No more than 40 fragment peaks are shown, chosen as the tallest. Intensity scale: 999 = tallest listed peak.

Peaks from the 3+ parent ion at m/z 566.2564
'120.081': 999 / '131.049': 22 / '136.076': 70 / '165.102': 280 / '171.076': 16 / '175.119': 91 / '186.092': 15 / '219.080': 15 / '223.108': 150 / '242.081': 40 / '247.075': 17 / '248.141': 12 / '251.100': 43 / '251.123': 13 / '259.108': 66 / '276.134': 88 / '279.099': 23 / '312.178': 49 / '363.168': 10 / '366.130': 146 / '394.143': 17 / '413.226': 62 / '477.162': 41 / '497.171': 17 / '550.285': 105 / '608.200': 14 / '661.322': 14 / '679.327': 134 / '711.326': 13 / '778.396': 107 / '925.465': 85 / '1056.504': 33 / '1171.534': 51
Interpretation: FQSYDMFVEHTHR 99%
Formula: C76H105N21O22S | Calculated monoisotopic mass: 1695.7464 Da | Mass error: +0.6 ppm | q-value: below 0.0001 | Protein match: Uncharacterized protein (LtaPh_2809900, A0A640KKK0) | Position in protein: 41-53 | Species: Leishmania tarentolae | Neutral mass: 1695.747 Da
Fragment matches:
'120.081': 999 <imm. F> / '131.049': 22 <unknown> / '136.076': 70 <imm. Y> / '165.102': 280 <unknown> / '171.076': 16 <unknown> / '175.119': 91 <y(1)> / '186.092': 15 <unknown> / '219.080': 15 <DM-CO internal> / '223.108': 150 <SY-CO internal> / '242.081': 40 <unknown> / '247.075': 17 <DM internal> / '248.141': 12 <a(2)> / '251.100': 43 <SY internal> / '251.123': 13 <unknown> / '259.108': 66 <b(2)-NH3> / '276.134': 88 <b(2)> / '279.099': 23 <YD internal> / '312.178': 49 <y(2)> / '363.168': 10 <b(3)> / '366.130': 146 <SYD internal> / '394.143': 17 <DMF internal> / '413.226': 62 <y(3)> / '477.162': 41 <unknown> / '497.171': 17 <SYDM internal> / '550.285': 105 <y(4)> / '608.200': 14 <unknown> / '661.322': 14 <y(5)-H2O> / '679.327': 134 <y(5)> / '711.326': 13 <unknown> / '778.396': 107 <y(6)> / '925.465': 85 <y(7)> / '1056.504': 33 <y(8)> / '1171.534': 51 <y(9)>

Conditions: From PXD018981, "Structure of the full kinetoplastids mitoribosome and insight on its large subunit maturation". The study's record names Leishmania tarentolae and Trypanosoma cruzi cruzi. Enzyme: trypsin. Note that the instrument was Q Exactive.